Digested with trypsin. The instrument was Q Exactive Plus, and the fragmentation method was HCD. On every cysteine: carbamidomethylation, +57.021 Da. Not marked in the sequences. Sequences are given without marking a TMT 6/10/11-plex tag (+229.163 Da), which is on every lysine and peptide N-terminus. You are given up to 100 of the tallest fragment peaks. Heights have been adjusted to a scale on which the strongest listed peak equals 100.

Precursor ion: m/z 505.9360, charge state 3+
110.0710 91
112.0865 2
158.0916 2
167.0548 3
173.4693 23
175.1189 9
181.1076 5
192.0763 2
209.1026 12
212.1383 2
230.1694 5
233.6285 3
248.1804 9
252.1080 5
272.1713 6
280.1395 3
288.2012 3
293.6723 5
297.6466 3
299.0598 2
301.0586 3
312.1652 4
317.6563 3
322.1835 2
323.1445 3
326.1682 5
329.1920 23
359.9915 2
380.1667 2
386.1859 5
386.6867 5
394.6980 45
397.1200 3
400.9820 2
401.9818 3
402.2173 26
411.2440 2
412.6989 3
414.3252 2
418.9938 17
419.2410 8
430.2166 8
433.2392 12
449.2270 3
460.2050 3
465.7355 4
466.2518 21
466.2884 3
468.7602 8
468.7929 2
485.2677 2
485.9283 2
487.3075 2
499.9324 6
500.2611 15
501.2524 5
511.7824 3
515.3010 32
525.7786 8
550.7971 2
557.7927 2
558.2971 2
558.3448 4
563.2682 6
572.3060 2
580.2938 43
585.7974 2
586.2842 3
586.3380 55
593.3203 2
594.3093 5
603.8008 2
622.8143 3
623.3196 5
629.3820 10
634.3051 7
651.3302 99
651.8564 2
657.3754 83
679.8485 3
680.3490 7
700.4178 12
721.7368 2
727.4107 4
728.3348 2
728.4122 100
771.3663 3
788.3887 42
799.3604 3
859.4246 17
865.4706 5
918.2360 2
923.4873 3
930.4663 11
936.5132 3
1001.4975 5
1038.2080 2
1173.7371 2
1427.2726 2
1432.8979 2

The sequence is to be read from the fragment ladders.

Precursor m/z 505.9360, charge 3+, neutral mass 1514.786 Da.

From the C-terminus, the y series, with water plus one proton (19.018) as its origin:
y1 175.1189: +156.1011 = R
y2 272.1713: +97.0524 = P
y3 329.1920: +57.0207 = G
y4 466.2518: +137.0598 = H
y5 580.2938: +114.0420 = N
y6 651.3302: +71.0364 = A
y7 788.3887: +137.0585 = H
y8 859.4246: +71.0359 = A
y9 930.4663: +71.0417 = A
y10 1001.4975: +71.0312 = A
Delta mass, final y ion to intact peptide (MH+): 514.30 = a gap that could be E + R, or V + W, after taking off the terminal +229.16

b series, reading in from the N-terminus, initial value a proton (1.007):
b2 402.2173: +401.2100 = a gap that could be D + G, after taking off the terminal +229.16
b3 515.3010: +113.0837 = L/I
b4 586.3380: +71.0370 = A
b5 657.3754: +71.0374 = A
b6 728.4122: +71.0368 = A
b7 865.4706: +137.0584 = H
b8 936.5132: +71.0426 = A

Putting the steps together: [gap 401.2100]LAAAHANHGPR. This is not a full sequence. L = Leu or Ile.

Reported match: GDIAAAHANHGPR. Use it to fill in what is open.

401.2100 = (+229.16)-GD (calculated 401.211)
Peptide mass: 1514.791 Da (calculated).

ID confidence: 0.99
Fragment ions: 175.1189 -> y1, 272.1713 -> y2, 329.1920 -> y3, 466.2518 -> y4, 233.6285 -> y4^2, 580.2938 -> y5, 651.3302 -> y6, 326.1682 -> y6^2, 788.3887 -> y7, 394.6980 -> y7^2, 859.4246 -> y8, 430.2166 -> y8^2, 930.4663 -> y9, 465.7355 -> y9^2, 1001.4975 -> y10, 501.2524 -> y10^2, 557.7927 -> y11^2, 402.2173 -> b2, 515.3010 -> b3, 586.3380 -> b4, 657.3754 -> b5, 728.4122 -> b6, 865.4706 -> b7, 433.2392 -> b7^2, 936.5132 -> b8, 468.7602 -> b8^2, 525.7786 -> b9^2, 594.3093 -> b10^2, 622.8143 -> b11^2, 158.0916 -> y1-NH3, 312.1652 -> y3-NH3, 449.2270 -> y4-NH3, 563.2682 -> y5-NH3, 634.3051 -> y6-NH3, 317.6563 -> y6-NH3^2, 771.3663 -> y7-NH3, 386.1859 -> y7-NH3^2, 585.7974 -> b10-NH3^2, 487.3075 -> a3, 558.3448 -> a4, 629.3820 -> a5, 700.4178 -> a6, 499.9324 -> parent-H2O^3, 500.2611 -> parent-NH3^3, 181.1076 -> AH-CO internal, 209.1026 -> AH internal, 252.1080 -> NH internal, 280.1395 -> AAH internal, 323.1445 -> HAN internal, 380.1667 -> ANHG internal, 460.2050 -> HANH internal, 110.0710 -> imm(H), 112.0865 -> imm(R-NH3), 230.1694 -> cleaved tag, 558.2971 -> y11^2 isotope